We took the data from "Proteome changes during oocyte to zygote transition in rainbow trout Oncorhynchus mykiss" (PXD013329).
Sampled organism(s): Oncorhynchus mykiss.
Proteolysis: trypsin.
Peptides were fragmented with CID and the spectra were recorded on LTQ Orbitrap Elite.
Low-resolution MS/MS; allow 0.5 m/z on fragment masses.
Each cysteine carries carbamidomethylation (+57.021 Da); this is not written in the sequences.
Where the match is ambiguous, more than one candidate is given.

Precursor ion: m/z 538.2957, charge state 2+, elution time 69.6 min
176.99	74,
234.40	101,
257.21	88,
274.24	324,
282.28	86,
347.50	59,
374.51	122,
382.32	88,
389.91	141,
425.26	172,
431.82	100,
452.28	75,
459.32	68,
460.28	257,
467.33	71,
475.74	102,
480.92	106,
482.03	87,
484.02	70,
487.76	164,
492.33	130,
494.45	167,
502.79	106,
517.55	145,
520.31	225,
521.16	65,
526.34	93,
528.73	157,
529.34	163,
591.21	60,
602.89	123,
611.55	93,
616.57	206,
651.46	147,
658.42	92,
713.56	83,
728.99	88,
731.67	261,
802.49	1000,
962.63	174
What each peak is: 234.40 -> y(2), 347.50 -> y(3), 616.57 -> y(6), 731.67 -> y(7), 802.49 -> y(8), 962.63 -> y(9), 274.24 -> b(2), 460.28 -> b(4), 713.56 -> y(7)-H2O, 529.34 -> precursor-H2O 2+
Top candidate: LCADGVLLSK - near certain
Modifications: only the fixed ones
Chemical formula: C46H82N12O15S
Calculated monoisotopic mass: 1074.5743 Da
Mass error: +2.3 ppm
Explained intensity: 44%
Backbone bonds with an ion: 6 of 9
Measured neutral mass: 1074.577 Da
Residues whose order the peaks leave open: G5-L7, S9-K10